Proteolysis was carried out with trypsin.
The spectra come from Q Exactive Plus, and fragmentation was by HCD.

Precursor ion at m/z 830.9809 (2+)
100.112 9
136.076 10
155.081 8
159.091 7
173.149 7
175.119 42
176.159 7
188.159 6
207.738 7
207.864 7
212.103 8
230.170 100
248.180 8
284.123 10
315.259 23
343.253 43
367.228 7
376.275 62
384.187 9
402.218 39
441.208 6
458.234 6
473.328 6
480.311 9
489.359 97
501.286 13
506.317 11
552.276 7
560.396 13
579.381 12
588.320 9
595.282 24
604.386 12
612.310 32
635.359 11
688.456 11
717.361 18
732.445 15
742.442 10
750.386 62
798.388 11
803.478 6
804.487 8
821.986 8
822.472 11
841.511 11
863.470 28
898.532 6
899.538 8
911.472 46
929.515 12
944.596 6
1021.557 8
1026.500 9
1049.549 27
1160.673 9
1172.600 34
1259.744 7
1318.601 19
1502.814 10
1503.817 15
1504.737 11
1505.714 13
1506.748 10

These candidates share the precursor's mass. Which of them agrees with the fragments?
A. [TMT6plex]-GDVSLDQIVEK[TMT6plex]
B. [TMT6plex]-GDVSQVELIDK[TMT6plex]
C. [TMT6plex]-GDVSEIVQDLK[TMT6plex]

Option C. Matched b and y ions: 7 for A, 7 for B and 13 for C.

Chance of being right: 99%
What each peak is: y1 = 376.275; y2 = 489.359; y3 = 604.386; y4 = 732.445; y6 = 944.596; y8 = 1160.673; y9 = 1259.744; b2 = 402.218; b3 = 501.286; b4 = 588.320; b5 = 717.361; b7 = 929.515; b9 = 1172.600; p-NH3^2+ = 822.472; tag ion = 230.170
Likely co-fragmented peptide: [TMT6plex]-HIVYVGPGELEDFDGAAIK[TMT6plex] [z=3] - b2 = 480.311; y3 = 560.396; b3 = 579.381; y5 = 688.456; b4 = 742.442; y6 = 803.478; b5 = 841.511; b6 = 898.532